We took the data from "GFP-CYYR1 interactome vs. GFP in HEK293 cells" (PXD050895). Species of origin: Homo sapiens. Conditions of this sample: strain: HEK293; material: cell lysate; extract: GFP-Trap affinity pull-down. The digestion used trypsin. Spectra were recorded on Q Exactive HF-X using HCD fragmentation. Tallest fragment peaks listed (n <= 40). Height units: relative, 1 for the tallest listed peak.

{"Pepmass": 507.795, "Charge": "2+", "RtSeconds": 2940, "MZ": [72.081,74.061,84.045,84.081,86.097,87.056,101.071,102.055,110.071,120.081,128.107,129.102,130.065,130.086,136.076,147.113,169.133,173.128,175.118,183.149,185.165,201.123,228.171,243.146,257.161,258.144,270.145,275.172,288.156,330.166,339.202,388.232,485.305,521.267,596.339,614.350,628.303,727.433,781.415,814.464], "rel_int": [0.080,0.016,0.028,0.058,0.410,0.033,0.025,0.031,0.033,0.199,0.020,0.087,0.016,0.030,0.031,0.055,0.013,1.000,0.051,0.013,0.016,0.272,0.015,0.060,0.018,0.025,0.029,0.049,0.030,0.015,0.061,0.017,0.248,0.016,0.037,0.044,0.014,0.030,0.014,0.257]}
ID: SISLEPLQK 99%
Chemical formula: C45H79N11O15 | Theoretical neutral mass: 1013.5757 Da | Matched intensity: 81% | From protein: Ribosomal biogenesis factor (RBIS, Q8N0T1) | Protein positions: 67-75 | Taxon: Homo sapiens | Neutral mass: 1013.575 Da | Order not fixed by the main ion series: S1-I2, P6-L7
Peak labels:
ion	m/z
imm. E-H2O	84.045
imm. K-NH3	84.081
imm. L/I	86.097
imm. Q	101.071
imm. E	102.055
y1-H2O	129.102
y1-NH3	130.086
y1	147.113
a2	173.128
b2	201.123
y2-H2O	257.161
y2-NH3	258.144
b3-H2O	270.145
y2	275.172
b3	288.156
internal-SLE	330.166
internal-PLQ	339.202
y4	485.305
y5-H2O	596.339
y5	614.350
y6	727.433
y7	814.464